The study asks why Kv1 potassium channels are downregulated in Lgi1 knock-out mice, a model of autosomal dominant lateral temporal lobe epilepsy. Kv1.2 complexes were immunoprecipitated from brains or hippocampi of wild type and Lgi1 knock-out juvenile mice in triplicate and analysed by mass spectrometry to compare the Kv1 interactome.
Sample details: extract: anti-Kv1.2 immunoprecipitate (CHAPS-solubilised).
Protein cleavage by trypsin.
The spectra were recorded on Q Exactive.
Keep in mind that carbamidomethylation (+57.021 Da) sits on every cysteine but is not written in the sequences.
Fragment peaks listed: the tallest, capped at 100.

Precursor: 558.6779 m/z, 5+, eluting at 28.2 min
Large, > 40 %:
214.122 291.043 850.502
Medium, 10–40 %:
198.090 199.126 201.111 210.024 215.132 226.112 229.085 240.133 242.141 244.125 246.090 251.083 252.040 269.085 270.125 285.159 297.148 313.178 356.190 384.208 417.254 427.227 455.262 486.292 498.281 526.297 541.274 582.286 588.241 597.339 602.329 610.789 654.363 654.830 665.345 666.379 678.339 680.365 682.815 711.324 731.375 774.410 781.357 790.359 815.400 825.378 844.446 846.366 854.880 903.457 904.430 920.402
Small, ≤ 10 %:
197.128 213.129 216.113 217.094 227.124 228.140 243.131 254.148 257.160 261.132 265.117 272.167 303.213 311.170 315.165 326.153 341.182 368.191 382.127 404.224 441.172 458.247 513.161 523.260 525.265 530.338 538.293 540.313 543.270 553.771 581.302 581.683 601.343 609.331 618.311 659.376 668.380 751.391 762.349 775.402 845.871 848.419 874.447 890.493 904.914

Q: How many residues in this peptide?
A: The peptide is 31 residues long.

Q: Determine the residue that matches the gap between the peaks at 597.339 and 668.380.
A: The match is alanine (A): gap 71.041, residue mass 71.037.

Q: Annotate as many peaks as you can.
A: b3 = 214.122; a4 = 257.160; b4 = 285.159; int(AAAT) = 315.165; b5 = 356.190; y3 = 404.224; b6 = 427.227; y8 2+ = 525.265; b7 = 526.297; y4 = 541.274; y9 2+ = 553.771; y10 2+ = 582.286; b8 = 597.339; y11 2+ = 610.789; b9 = 668.380; y5 = 678.339; y13 2+ = 682.815; y14 2+ = 711.324; y16-H2O 2+ = 781.357; y16 2+ = 790.359; y6 = 815.400; y17-H2O 2+ = 845.871; y17-NH3 2+ = 846.366; y17 2+ = 854.880; y18 2+ = 904.430

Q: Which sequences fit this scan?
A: AAAAAAVAAATAAVEGTGGSGGGPHHHHQTR
Confidence: 99%

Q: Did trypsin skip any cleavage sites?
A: Count: 0.

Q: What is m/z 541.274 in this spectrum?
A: The peak at m/z 541.274 belongs to y4, i.e. the last 4 residues (HQTR), charge 1+.

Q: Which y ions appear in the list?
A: y3, y4, y5, y6, y8, y9, y10, y11, y13, y14, y16, y17 and y18.